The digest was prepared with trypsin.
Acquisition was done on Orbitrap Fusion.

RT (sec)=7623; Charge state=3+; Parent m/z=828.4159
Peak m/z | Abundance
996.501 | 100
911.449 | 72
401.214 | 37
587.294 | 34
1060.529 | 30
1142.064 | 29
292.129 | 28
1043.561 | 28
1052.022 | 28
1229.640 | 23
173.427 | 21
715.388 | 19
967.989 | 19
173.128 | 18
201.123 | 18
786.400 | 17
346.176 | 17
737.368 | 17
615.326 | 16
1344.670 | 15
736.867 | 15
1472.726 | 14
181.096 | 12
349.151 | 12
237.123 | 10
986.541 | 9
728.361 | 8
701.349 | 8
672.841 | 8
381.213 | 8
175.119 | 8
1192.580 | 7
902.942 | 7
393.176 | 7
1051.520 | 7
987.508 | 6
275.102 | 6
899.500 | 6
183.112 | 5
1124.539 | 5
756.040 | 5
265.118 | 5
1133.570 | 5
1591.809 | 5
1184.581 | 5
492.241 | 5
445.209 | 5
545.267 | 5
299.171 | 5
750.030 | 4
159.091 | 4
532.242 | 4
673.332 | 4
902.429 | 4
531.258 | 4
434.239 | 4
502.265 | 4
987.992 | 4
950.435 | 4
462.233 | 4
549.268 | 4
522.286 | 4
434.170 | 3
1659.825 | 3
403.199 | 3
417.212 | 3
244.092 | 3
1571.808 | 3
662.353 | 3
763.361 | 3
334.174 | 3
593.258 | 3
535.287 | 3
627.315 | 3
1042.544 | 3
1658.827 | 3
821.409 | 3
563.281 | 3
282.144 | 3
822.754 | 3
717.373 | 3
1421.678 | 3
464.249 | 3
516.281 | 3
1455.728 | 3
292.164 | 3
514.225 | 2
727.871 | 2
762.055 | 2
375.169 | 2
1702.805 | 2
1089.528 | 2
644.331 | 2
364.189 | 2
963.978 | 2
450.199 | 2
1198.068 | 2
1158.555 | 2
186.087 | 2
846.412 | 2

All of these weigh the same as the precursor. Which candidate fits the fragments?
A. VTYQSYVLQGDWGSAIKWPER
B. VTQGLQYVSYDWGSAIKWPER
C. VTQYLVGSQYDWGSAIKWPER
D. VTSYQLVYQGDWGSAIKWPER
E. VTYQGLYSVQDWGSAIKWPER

Choice E, VTYQGLYSVQDWGSAIKWPER.

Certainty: 0.99
Marked peaks: 159.091 W immonium, 173.128 a2, 175.119 y1, 183.112 b2-H2O, 186.087 int(QG), 201.123 b2, 237.123 int(TY-CO), 244.092 int(QD), 265.118 int(TY), 292.129 int(YQ), 299.171 int(QGL), 334.174 int(GLY), 346.176 b3-H2O, 349.151 int(YQG), 364.189 b3, 375.169 int(TYQ-H2O), 393.176 int(TYQ), 401.214 y3, 450.199 int(TYQG), 462.233 int(YQGL), 464.249 a4, 492.241 b4, 522.286 y9++, 531.258 b5-H2O, 532.242 b5-NH3, 549.268 b5, 587.294 y4, 615.326 y10++, 662.353 b6, 672.841 y11++, 715.388 y5, 728.361 y12-NH3++, 736.867 y12++, 737.368 y12++ M+1, 786.400 y13++, 821.409 y14-NH3++, 899.500 y7, 902.942 y15-NH3++, 911.449 y15++, 967.989 y16++, 986.541 y8, 987.992 y17-NH3++, 996.501 y17++, 1043.561 y9, 1051.520 y18-H2O++, 1052.022 y18-NH3++, 1060.529 y18++, 1142.064 y19++, 1192.580 y20++, 1229.640 y10, 1344.670 y11, 1472.726 y12, 1571.808 y13, 1658.827 y14, 1659.825 y14 M+1